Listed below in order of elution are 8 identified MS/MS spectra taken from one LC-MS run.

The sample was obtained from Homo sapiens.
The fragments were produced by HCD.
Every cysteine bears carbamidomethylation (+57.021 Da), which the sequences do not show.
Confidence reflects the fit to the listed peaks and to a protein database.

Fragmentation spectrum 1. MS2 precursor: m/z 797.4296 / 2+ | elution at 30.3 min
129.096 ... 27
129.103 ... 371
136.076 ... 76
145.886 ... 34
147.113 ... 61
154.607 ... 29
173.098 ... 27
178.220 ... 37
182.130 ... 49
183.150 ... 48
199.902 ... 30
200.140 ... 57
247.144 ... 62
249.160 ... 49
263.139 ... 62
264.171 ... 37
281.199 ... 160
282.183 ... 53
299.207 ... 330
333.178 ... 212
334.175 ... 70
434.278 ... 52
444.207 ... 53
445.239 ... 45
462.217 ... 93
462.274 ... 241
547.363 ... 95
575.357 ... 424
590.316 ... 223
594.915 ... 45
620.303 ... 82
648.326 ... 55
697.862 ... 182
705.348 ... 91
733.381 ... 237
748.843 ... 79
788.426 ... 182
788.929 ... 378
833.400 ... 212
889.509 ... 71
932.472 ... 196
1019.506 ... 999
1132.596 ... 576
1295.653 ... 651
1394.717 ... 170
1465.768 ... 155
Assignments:
mz,ion
147.113,y1
333.178,y3
462.217,y4
590.316,y5
705.348,y6
833.400,y7
932.472,y8
1019.506,y9
1132.596,y10
1295.653,y11
648.326,y11^2+
1394.717,y12
697.862,y12^2+
1465.768,y13
733.381,y13^2+
200.140,b2
299.207,b3
462.274,b4
575.357,b5
889.509,b8
129.103,y1-18
444.207,y4-18
182.130,b2-18
281.199,b3-18
282.183,b3-17
445.239,b4-17
434.278,a4
547.363,a5
788.426,parent-18^2+
788.929,parent-17^2+
263.139,internal VY
334.175,internal AVY
136.076,Imm-Y
Proposed peptide: KAVYISVQDKEGEK (high)
Calculated monoisotopic mass: 1592.8410 Da
Cleavages seen: 12 of 13
Protein: Protein PBDC1 (PBDC1, Q9BVG4)

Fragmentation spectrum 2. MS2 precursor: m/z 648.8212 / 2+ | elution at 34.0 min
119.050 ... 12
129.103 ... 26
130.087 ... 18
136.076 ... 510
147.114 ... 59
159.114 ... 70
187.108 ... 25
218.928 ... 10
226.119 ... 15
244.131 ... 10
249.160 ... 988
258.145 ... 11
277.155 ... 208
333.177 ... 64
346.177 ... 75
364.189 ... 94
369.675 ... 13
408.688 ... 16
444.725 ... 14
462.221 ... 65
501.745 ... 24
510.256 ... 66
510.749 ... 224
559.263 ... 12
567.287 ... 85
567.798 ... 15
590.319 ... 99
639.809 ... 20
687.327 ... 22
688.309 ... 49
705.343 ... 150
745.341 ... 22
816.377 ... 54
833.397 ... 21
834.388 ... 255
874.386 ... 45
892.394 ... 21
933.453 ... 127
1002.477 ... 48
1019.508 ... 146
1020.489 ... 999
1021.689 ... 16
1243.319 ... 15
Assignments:
mz,ion
147.114,y1
333.177,y3
462.221,y4
590.319,y5
705.343,y6
834.388,y7
933.453,y8
1020.489,y9
510.749,y9^2+
567.287,y10^2+
277.155,b2
364.189,b3
129.103,y1-18
130.087,y1-17
258.145,y2-18
687.327,y6-18
688.309,y6-17
816.377,y7-18
408.688,y7-18^2+
1002.477,y9-18
501.745,y9-18^2+
346.177,b3-18
249.160,a2
639.809,parent-18^2+
159.114,internal SV-28
187.108,internal SV
244.131,internal DK
136.076,Imm-Y
Proposed peptide: YISVQ[+0.9840]DKEGEK (high)
Calculated monoisotopic mass: 1295.6245 Da
Cleavages seen: 9 of 10
Protein: Protein PBDC1 (PBDC1, Q9BVG4)

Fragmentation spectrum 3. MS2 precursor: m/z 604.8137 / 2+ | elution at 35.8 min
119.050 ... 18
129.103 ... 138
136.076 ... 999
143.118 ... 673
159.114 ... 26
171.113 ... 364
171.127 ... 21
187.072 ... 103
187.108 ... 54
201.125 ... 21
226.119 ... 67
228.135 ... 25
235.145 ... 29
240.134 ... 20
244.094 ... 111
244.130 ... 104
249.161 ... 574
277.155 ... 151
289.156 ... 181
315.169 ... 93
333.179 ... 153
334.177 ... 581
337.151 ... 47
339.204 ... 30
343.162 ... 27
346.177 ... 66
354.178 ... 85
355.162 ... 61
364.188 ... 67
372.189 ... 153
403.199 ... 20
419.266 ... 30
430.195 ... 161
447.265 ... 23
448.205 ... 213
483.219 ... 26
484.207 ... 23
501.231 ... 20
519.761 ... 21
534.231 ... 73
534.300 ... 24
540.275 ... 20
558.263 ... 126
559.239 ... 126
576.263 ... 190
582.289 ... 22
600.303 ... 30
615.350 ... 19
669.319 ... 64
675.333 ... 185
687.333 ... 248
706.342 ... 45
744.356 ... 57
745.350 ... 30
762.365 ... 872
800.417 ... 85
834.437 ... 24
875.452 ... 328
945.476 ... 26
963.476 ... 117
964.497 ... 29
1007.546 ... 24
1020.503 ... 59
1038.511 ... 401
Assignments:
mz,ion
333.179,y3
448.205,y4
576.263,y5
675.333,y6
762.365,y7
875.452,y8
1038.511,y9
519.761,y9^2+
171.113,b2
334.177,b3
447.265,b4
534.300,b5
187.072,y2-18
315.169,y3-18
430.195,y4-18
559.239,y5-17
744.356,y7-18
1020.503,y9-18
615.350,b6-18
143.118,a2
419.266,a4
159.114,internal SV-28
187.108,internal SV
201.125,internal IS
228.135,internal VQ
244.094,internal QD
244.130,internal DK
249.161,internal YI-28
277.155,internal YI
343.162,internal VQD
346.177,internal YIS-18
364.188,internal YIS
372.189,internal QDK
501.231,internal QDKE
136.076,Imm-Y
Proposed peptide: AVYISVQDKEG (high)
Calculated monoisotopic mass: 1207.6085 Da
Cleavages seen: 7 of 10
Protein: Protein PBDC1 (PBDC1, Q9BVG4)

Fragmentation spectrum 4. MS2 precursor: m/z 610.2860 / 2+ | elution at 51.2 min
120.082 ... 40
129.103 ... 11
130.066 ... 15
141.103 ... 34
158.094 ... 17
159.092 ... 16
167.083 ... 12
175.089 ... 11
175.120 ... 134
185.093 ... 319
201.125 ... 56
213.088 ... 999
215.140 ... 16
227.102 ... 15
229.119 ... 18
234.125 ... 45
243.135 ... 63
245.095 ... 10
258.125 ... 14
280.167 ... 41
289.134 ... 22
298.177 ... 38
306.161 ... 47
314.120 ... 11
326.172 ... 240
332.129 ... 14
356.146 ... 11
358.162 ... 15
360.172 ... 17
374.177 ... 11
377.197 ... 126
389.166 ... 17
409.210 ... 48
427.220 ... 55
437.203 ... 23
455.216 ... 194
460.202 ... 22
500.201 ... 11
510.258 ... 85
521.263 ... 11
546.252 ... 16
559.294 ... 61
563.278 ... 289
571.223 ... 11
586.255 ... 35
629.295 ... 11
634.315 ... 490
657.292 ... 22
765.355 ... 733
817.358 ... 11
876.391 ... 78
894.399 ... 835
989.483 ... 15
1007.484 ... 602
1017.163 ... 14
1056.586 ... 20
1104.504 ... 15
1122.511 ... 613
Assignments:
mz,ion
175.120,y1
306.161,y2
377.197,y3
563.278,y4
634.315,y5
765.355,y6
894.399,y7
1007.484,y8
1122.511,y9
213.088,b2
326.172,b3
455.216,b4
586.255,b5
657.292,b6
158.094,y1-17
289.134,y2-17
360.172,y3-17
546.252,y4-17
876.391,y7-18
1104.504,y9-18
437.203,b4-18
185.093,a2
298.177,a3
427.220,a4
629.295,a6
201.125,internal DI-28
215.140,internal IE-28
229.119,internal DI
243.135,internal IE
258.125,internal AW
314.120,internal EMA-18
332.129,internal EMA
358.162,internal DIE
374.177,internal IEM
389.166,internal MAW
460.202,internal MAWA
159.092,Imm-W
Proposed peptide: PDIEMAWAMR (high)
Calculated monoisotopic mass: 1218.5525 Da
Cleavages seen: 9 of 9
Protein: Protein PBDC1 (PBDC1, Q9BVG4)

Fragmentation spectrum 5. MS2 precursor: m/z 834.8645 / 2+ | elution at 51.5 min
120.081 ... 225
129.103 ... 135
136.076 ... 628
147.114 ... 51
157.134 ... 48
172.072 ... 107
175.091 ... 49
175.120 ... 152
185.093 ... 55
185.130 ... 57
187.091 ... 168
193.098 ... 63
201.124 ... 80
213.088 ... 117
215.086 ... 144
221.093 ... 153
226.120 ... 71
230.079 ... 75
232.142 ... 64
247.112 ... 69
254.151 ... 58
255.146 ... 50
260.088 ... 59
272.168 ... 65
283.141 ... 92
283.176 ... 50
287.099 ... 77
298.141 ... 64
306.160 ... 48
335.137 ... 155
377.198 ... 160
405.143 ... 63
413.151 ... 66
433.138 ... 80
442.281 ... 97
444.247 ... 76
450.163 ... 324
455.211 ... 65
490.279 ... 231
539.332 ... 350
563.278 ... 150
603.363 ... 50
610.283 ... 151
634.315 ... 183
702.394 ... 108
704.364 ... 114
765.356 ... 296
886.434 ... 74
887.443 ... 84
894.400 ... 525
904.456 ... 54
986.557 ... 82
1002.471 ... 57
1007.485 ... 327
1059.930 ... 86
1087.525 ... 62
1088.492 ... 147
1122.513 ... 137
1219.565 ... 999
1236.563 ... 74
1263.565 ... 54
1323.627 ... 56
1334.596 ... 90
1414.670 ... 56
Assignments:
mz,ion
175.120,y1
306.160,y2
377.198,y3
563.278,y4
634.315,y5
765.356,y6
894.400,y7
1007.485,y8
1122.513,y9
1219.565,y10
610.283,y10^2+
1334.596,y11
221.093,b2
335.137,b3
450.163,b4
433.138,b4-17
193.098,a2
172.072,internal GN
185.093,internal DP-28
213.088,internal DP
230.079,internal ND
287.099,internal GND
136.076,Imm-Y
Proposed peptide: YGNDPDIEMAWAMR (high)
Calculated monoisotopic mass: 1667.7072 Da
Cleavages seen: 12 of 13
Protein: Protein PBDC1 (PBDC1, Q9BVG4)

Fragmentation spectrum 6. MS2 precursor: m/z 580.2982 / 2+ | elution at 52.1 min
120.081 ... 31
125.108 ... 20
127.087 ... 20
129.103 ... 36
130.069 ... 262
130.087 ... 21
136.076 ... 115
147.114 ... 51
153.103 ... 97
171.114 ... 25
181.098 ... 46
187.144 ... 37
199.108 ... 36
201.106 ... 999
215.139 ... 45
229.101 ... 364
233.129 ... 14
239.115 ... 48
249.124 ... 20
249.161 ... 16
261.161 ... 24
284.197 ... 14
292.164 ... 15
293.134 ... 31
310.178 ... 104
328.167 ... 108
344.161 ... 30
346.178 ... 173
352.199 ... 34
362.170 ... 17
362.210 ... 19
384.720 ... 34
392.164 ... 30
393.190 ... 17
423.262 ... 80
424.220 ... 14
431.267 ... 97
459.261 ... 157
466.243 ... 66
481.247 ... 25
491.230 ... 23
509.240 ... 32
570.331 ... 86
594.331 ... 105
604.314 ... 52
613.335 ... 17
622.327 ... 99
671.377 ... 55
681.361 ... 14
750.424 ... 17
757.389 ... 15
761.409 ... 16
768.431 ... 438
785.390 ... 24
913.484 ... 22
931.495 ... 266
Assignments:
mz,ion
147.114,y1
671.377,y6
768.431,y7
384.720,y7^2+
931.495,y8
129.103,y1-18
130.087,y1-17
750.424,y7-18
913.484,y8-18
622.327,internal PDPIAQ
136.076,Imm-Y
Proposed peptide: VEYPDPIAQK (fairly high)
Calculated monoisotopic mass: 1158.5921 Da
Cleavages seen: 4 of 9
Protein: Exportin-T (XPOT, O43592)

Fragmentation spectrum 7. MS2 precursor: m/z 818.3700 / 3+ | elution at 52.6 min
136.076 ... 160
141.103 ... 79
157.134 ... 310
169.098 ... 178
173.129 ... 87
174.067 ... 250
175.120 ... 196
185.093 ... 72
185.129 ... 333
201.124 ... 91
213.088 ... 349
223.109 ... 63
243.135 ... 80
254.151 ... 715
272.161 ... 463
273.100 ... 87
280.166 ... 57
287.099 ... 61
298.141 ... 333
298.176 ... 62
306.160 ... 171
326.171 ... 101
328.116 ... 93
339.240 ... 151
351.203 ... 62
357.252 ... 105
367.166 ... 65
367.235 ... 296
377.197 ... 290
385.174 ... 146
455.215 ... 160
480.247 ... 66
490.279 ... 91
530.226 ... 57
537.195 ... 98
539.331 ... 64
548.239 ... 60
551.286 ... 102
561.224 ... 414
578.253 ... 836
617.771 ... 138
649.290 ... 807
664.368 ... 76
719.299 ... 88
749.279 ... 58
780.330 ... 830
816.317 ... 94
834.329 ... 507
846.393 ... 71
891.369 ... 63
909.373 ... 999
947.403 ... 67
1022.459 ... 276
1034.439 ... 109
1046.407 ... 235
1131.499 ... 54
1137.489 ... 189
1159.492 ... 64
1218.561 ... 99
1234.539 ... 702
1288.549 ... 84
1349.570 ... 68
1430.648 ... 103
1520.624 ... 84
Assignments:
mz,ion
175.120,y1
306.160,y2
377.197,y3
185.129,b2
272.161,b3
1218.561,b12
1430.648,b14
846.393,y7-64
254.151,b3-18
367.235,b4-18
664.368,b7-18
157.134,a2
280.166,internal SLP-18
287.099,internal GND
298.141,internal PAE
298.176,internal SLP
326.171,internal PDI
328.116,internal DPD
385.174,internal PAES
455.215,internal PDIE
548.239,internal PAESY
136.076,Imm-Y
Proposed peptide: ALSLPAESYGNDPDIEM[+15.9949]AWAMR (fairly high)
Calculated monoisotopic mass: 2452.1039 Da
Cleavages seen: 7 of 21
Protein: Protein PBDC1 (PBDC1, Q9BVG4)

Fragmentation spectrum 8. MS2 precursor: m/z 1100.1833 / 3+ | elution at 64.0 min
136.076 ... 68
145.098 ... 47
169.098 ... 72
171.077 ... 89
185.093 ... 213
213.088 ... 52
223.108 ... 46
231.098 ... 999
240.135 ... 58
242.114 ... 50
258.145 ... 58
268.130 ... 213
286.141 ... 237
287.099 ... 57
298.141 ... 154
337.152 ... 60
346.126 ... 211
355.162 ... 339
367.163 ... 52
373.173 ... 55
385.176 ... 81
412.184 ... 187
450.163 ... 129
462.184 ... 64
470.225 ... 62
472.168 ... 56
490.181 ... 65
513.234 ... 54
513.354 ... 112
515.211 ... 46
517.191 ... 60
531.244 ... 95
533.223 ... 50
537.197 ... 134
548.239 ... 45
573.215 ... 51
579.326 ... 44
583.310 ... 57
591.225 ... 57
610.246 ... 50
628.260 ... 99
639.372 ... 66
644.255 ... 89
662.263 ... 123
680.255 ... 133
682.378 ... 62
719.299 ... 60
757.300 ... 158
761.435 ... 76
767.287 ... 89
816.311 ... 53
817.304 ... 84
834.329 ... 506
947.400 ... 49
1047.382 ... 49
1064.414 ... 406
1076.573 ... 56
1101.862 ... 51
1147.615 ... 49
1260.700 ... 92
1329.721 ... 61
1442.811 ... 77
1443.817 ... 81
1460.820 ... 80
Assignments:
mz,ion
231.098,y2
346.126,y3
517.191,y5
680.255,y6
767.287,y7
1064.414,y10
185.093,b2
286.141,b3
373.173,b4
531.244,b6
213.088,y2-18
268.130,b3-18
355.162,b4-18
412.184,b5-18
513.234,b6-18
628.260,b7-18
757.300,b8-18
258.145,a3
169.098,internal PA
287.099,internal GND
298.141,internal PAE
385.176,internal PAES
450.163,internal YGND
470.225,internal PVSGE
548.239,internal PAESY
583.310,internal PVSGEL
136.076,Imm-Y
Proposed peptide: [+42.0106]-AATSGTDEPVSGELVSVAHALSLPAESYGNDPD (fairly high)
Calculated monoisotopic mass: 3297.5161 Da
Cleavages seen: 10 of 32
Protein: Protein PBDC1 (PBDC1, Q9BVG4)